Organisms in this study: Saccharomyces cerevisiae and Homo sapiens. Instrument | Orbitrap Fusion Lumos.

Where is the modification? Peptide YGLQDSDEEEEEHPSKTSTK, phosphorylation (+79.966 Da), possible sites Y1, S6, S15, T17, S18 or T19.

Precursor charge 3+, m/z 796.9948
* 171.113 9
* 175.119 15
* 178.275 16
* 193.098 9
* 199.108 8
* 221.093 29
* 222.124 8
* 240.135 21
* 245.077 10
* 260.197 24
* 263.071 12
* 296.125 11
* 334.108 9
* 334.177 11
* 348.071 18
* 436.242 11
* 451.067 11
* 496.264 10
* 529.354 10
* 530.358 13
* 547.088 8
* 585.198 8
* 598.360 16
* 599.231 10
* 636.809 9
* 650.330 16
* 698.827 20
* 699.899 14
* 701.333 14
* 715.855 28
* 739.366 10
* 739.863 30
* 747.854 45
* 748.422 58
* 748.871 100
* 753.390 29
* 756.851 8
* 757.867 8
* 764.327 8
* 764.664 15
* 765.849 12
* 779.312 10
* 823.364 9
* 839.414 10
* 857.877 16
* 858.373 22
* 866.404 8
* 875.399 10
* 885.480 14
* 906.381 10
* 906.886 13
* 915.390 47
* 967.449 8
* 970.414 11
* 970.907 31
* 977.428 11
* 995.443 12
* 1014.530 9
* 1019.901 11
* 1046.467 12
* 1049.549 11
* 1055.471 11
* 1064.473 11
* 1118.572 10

It is on S6, making the peptide YGLQDS(ph)DEEEEEHPSKTSTK. b2 at 221.093 and b3 at 334.177 can be matched with the modification on S6, but not with it on Y1. y12(2+) at 701.333, y7 at 748.422 and y8 at 885.480: consistent with S6, not with S15. With the modification on S6 there is a fit to y12(2+) at 701.333, y7 at 748.422 and y8 at 885.480; with it on T17 there is not.

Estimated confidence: firm
Peaks accounted for: 193.10 a2 | 221.09 b2 | 334.18 b3 | 436.24 y4 | 636.81 y11(2+) | 701.33 y12(2+) | 748.42 y7 | 756.85 y13-18(2+) | 764.33 precursor-98(3+) | 764.66 precursor-98(3+)+i | 765.85 y13(2+) | 823.36 y14(2+) | 857.88 y15-98(2+) | 858.37 y15-98(2+)+i | 885.48 y8 | 915.39 y16-98(2+) | 1014.53 y9 | 1019.90 y17-17(2+) | 1064.47 y19-98(2+)